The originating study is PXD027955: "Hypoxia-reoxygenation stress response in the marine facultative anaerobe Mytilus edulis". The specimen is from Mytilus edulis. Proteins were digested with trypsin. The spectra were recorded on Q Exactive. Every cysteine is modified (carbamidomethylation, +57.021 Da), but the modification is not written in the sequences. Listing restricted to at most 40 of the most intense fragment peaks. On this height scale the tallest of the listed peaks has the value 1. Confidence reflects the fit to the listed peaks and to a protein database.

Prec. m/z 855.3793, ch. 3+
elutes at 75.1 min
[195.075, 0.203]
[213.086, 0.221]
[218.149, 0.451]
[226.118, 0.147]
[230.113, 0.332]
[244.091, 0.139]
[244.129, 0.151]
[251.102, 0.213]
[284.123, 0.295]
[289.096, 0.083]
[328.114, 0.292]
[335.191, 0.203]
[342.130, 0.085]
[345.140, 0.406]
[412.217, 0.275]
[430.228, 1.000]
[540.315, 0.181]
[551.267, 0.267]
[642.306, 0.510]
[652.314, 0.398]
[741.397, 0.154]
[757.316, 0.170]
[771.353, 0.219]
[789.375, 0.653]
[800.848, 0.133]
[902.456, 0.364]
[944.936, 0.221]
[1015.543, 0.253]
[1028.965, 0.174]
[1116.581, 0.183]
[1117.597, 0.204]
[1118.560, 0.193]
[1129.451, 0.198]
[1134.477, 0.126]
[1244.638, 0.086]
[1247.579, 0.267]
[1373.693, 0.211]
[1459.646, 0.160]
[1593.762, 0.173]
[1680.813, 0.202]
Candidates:
#1 TQDYSCQSGYEQTLLHTSETSK picked at isotope +1 [leaning, 80%]
#2 TQDYSCQ[Deamidated]SGYEQTLLHTSETSK [doubtful, 10%]
Either deamidation, or the instrument picked a heavier isotope.
Observed mass: 2563.116 Da (M+1 peak)
Peaks accounted for for the first candidate: 335.191 (y3), 551.267 (y5), 652.314 (y6), 789.375 (y7), 902.456 (y8), 1015.543 (y9), 1116.581 (y10), 1244.638 (y11), 1373.693 (y12), 1593.762 (y14), 1680.813 (y15), 230.113 (b2), 345.140 (b3), 771.353 (y7-H2O), 213.086 (b2-NH3), 328.114 (b3-NH3), 244.091 (internal-QD), 251.102 (internal-YS), 289.096 (internal-CQ)